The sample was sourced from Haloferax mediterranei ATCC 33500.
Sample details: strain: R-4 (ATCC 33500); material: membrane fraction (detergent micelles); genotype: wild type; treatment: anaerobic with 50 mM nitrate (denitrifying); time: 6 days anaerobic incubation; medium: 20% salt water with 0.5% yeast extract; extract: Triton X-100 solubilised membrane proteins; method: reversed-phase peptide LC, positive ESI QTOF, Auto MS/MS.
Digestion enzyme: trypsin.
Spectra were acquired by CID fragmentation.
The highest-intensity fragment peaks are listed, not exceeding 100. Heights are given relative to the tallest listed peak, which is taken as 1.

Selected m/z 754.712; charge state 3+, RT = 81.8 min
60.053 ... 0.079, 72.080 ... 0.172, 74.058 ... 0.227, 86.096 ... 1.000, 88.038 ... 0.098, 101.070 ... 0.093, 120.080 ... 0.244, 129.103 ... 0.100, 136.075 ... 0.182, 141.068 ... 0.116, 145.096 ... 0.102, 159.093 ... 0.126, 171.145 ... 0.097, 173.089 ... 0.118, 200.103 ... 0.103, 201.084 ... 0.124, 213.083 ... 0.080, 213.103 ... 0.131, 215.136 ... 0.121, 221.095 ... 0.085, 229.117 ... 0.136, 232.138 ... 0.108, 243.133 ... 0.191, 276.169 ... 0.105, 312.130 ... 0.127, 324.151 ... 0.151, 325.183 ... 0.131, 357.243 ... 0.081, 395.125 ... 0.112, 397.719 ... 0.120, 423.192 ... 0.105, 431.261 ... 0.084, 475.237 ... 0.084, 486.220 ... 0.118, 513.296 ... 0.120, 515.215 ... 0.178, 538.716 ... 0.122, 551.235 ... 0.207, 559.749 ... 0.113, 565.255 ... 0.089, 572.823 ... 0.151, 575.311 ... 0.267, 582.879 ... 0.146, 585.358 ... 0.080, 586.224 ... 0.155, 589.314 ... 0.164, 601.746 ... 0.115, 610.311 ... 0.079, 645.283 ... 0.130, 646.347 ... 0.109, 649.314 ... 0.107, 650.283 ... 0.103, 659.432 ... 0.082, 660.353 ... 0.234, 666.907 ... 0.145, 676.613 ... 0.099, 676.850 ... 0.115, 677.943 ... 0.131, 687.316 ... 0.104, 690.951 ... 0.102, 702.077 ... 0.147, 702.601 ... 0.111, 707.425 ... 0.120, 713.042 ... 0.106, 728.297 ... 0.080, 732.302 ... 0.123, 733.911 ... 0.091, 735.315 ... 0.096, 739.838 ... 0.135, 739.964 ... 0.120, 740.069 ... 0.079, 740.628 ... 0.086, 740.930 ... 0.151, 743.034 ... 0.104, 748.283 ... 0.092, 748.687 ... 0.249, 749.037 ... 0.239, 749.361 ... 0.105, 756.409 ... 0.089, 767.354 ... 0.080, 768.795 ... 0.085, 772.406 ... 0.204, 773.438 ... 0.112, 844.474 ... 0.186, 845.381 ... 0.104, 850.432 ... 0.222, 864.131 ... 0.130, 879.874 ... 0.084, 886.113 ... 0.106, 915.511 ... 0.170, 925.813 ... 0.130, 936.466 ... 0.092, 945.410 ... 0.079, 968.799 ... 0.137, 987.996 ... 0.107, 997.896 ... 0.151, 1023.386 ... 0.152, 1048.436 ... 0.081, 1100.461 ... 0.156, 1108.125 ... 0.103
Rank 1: HGESYSALDSATQAAIADVVEK
Reliability: 90%
Share of listed intensity explained: 31%
Bonds covered: 8 of 21
From protein: Cytochrome B (norB, I3R6L7)
Marked peaks: 86.096 [imm L/I], 748.687 [parent-H2O+++], 749.037 [parent-NH3+++], 660.353 [y6], 74.058 [imm T], 844.474 [y8], 136.075 [imm Y], 515.215 [b10-H2O++], 72.080 [imm V], 915.511 [y9], 589.314 [y5], 1100.461 [b11-H2O], 572.823 [y11++], 732.302 [b7], 559.749 [b11++], 773.438 [y7], 423.192 [b8++], 845.381 [b8], 129.103 [y1-H2O], 88.038 [imm D], 101.070 [imm Q], 756.409 [y7-NH3]